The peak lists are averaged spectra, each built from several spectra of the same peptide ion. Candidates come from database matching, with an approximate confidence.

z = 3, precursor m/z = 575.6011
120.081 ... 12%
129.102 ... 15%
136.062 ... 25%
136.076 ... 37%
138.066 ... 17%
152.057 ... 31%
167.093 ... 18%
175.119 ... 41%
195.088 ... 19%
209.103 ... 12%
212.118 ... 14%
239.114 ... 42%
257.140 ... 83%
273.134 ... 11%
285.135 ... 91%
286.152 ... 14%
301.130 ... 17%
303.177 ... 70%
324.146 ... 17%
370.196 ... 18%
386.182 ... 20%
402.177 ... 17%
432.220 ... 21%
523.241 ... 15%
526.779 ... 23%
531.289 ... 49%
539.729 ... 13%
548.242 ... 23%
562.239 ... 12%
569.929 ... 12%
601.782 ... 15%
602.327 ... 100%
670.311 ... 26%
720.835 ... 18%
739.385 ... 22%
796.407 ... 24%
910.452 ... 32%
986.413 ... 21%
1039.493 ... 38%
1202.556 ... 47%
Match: HFTHYENGHAVEQR - 99%
Modified residues: none | Calculated monoisotopic mass: 1723.7815 Da | Explained intensity: 85% | Bonds covered: 12 of 13 | Protein: Arylamine N-acetyltransferase (nhoA, P77567) | Position in protein: 221-234 | Protein's organism: Escherichia coli
Annotation:
  120.081 Imm-F
  136.076 Imm-Y
  167.093 internal GH-CO
  175.119 y1
  195.088 internal GH
  209.103 internal HA
  239.114 internal TH
  257.140 a2
  273.134 internal HY-CO
  285.135 b2
  286.152 y2-NH3
  301.130 internal HY
  303.177 y2
  370.196 y6++
  386.182 b3
  402.177 internal THY
  432.220 y3
  523.241 b4
  531.289 y4
  562.239 b9++
  569.929 prec-NH3+++
  601.782 y10++
  602.327 y5
  670.311 y11++
  720.835 y12++
  739.385 y6
  796.407 y7
  910.452 y8
  986.413 b8
  1039.493 y9
  1202.556 y10

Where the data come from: Organism: Escherichia coli. How were the ions fragmented? By HCD.